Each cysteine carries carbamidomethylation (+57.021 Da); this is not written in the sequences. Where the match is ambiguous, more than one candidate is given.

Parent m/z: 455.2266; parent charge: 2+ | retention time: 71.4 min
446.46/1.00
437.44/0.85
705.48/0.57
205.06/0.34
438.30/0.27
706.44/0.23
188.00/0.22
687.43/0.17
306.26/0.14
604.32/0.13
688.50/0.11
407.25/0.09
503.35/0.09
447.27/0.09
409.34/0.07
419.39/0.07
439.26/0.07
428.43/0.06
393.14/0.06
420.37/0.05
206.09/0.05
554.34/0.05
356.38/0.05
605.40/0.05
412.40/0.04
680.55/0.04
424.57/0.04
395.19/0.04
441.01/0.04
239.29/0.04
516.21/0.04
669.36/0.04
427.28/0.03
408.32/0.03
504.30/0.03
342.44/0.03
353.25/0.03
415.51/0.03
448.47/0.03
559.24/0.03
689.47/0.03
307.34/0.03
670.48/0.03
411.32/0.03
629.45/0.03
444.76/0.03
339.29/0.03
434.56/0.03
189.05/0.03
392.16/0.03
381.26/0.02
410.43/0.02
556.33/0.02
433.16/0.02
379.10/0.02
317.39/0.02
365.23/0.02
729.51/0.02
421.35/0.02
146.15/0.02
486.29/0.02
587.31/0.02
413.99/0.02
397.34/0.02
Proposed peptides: {"QNLFTTW": 0.90}
Modifications: none; Formula: C43H60N10O12; Theoretical neutral mass: 908.4392 Da; Error: -0.6 ppm; Share of listed intensity explained: 50%; Bond coverage: 4 of 6; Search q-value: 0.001; From protein: Cytoplasmic dynein 1 heavy chain 1 (Dync1h1, Q9JHU4); Protein's organism: Mus musculus; Measured neutral mass: 908.439 Da; Residues the ladder does not order: Q1-L3
Identified fragments:
205.06  y1
306.26  y2
407.25  y3
554.34  y4
503.35  b4
604.32  b5
705.48  b6
339.29  b3-NH3
486.29  b4-NH3
587.31  b5-NH3
687.43  b6-H2O
446.46  parent-H2O^2
408.32  y3 13C
504.30  b4 13C
605.40  b5 13C
706.44  b6 13C

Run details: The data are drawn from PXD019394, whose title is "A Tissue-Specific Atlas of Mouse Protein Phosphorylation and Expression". The specimen is from Mus musculus. Part of a tissue atlas of mouse protein expression and phosphorylation across nine tissues. These runs hold brain protein expression profiled by GeLC-MS, with 12 gel slices, and testis phosphoproteome profiled by SCX fractionation and IMAC enrichment, with 12 fractions each injected twice. Sample conditions: run type: fraction series; material: brain; extract: whole proteome, in-gel tryptic digest; fraction: 1. The digestion used trypsin. Fragmentation was carried out by CID, with LTQ Orbitrap as the instrument. Fragment m/z values are accurate only to about 0.5.